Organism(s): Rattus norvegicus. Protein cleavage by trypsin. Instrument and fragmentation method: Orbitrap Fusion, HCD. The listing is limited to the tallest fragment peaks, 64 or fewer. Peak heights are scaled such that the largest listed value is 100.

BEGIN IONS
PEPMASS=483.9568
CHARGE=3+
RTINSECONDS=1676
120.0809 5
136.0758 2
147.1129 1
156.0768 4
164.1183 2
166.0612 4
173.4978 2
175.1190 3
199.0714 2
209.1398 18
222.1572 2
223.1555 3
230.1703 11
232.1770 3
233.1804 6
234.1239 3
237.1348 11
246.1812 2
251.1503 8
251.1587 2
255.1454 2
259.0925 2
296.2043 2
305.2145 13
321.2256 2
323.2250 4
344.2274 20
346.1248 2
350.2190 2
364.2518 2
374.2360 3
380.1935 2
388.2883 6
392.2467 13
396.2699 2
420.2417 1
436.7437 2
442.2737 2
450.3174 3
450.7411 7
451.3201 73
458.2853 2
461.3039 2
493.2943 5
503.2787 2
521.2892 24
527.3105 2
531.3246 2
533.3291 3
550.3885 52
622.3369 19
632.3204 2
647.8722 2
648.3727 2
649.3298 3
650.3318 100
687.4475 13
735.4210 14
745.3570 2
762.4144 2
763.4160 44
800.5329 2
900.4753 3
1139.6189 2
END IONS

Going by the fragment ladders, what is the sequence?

The precursor at m/z 483.9568 with charge 3+ has a neutral mass of 1448.849 Da.

The y-ion series, read from the C-terminus, with a start of 19.018 (water plus a proton):
y1 451.3201: +432.3023 = K(+304.21)
y2 550.3885: +99.0684 = V
y3 687.4475: +137.0590 = H
y4 800.5329: +113.0854 = L/I
Beyond the last y ion, up to the whole peptide (MH+): 649.32 = residues not identified by this step

From the N-terminus, the b series, with one proton (1.007) as its origin:
b1 392.2467: +391.2394 = S with the terminal +304.21
b2 521.2892: +129.0425 = E
b3 650.3318: +129.0426 = E
b4 763.4160: +113.0842 = L/I
b5 900.4753: +137.0593 = H
MH+ minus water minus the last b ion: 531.37 = perhaps K(+304.21) + V (order unknown)

The spectrum is assigned to [+304.2071]-SEEIHVK[+304.2071], calculated mass 1448.848 Da. The mass differences alone cannot distinguish L from I.

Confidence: 99%
Fragment ions: 209.1398 -> internal HV-CO, 223.1555 -> internal IH-CO, 237.1348 -> internal HV, 251.1503 -> internal IH, 259.0925 -> internal EE, 305.2145 -> whole tag, 344.2274 -> y3^2, 350.2190 -> internal IHV, 364.2518 -> a1, 380.1935 -> internal EIH, 392.2467 -> b1, 450.7411 -> b5^2, 451.3201 -> y1, 493.2943 -> a2, 503.2787 -> b2-H2O, 521.2892 -> b2, 550.3885 -> y2, 622.3369 -> a3, 632.3204 -> b3-H2O, 650.3318 -> b3, 687.4475 -> y3, 735.4210 -> a4, 763.4160 -> b4, 800.5329 -> y4, 900.4753 -> b5